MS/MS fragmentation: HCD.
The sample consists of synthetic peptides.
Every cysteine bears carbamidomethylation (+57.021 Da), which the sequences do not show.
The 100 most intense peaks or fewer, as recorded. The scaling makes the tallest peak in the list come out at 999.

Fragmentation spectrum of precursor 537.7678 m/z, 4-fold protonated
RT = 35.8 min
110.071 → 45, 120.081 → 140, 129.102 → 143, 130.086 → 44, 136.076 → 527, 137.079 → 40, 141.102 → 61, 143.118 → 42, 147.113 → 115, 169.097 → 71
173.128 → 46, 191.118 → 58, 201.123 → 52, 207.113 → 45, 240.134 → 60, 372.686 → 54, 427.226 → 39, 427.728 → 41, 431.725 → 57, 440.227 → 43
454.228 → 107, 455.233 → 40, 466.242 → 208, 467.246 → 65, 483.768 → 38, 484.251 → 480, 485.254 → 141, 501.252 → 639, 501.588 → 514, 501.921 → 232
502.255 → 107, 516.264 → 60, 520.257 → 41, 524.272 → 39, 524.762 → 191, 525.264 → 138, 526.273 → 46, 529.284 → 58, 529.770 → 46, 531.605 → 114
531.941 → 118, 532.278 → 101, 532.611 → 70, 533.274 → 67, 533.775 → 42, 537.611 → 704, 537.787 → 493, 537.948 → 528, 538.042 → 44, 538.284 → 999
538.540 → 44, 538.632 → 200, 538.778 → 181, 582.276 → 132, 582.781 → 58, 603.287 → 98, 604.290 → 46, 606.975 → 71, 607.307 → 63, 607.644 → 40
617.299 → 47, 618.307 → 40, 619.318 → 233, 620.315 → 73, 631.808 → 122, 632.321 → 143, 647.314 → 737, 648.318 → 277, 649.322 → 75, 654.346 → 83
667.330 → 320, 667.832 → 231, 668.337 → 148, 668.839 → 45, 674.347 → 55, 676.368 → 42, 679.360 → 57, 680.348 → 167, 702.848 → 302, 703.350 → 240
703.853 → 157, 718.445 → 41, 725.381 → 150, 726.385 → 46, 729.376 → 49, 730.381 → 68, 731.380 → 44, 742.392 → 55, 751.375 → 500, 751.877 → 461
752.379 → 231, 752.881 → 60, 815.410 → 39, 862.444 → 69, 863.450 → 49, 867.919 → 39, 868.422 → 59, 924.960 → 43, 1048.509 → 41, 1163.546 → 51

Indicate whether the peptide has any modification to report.
The answer is no.

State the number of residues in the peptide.
Peptide length = 19 residues.

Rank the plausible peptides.
REPTYPAAVDWHAYASSVK
Estimated confidence: 0.99

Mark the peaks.
647.314 → b5
501.252 → y14 3+
136.076 → imm. Y
501.588 → y14 3+ isotope
751.375 → y14 2+
484.251 → b4
751.877 → y14 2+ isotope
667.330 → y12 2+
702.848 → y13 2+
648.318 → b5 isotope
703.350 → y13 2+ isotope
619.318 → a5
501.921 → y14 3+ 2nd isotope
667.832 → y12 2+ isotope
752.379 → y14 2+ 2nd isotope
466.242 → b4-H2O
524.762 → y9 2+
703.853 → y13 2+ 2nd isotope
725.381 → y7
668.337 → y12 2+ 2nd isotope
129.102 → y1-H2O
485.254 → b4 isotope
525.264 → y9 2+ isotope
582.276 → y10 2+
631.808 → y11 2+
147.113 → y1
454.228 → internal PAAVD
502.255 → y14 3+ 3rd isotope
654.346 → y6
649.322 → b5 2nd isotope
169.097 → internal PA
862.444 → y8
467.246 → b4-H2O isotope
141.102 → internal PA-CO
240.134 → internal PAA
752.881 → y14 2+ 3rd isotope
868.422 → b8-H2O
582.781 → y10 2+ isotope
431.725 → y8 2+
372.686 → b6 2+
1163.546 → y10
863.450 → y8 isotope
726.385 → y7 isotope
668.839 → y12 2+ 3rd isotope
110.071 → imm. H
130.086 → y1-NH3
1048.509 → y9
455.233 → internal PAAVD isotope
137.079 → imm. Y isotope
815.410 → b7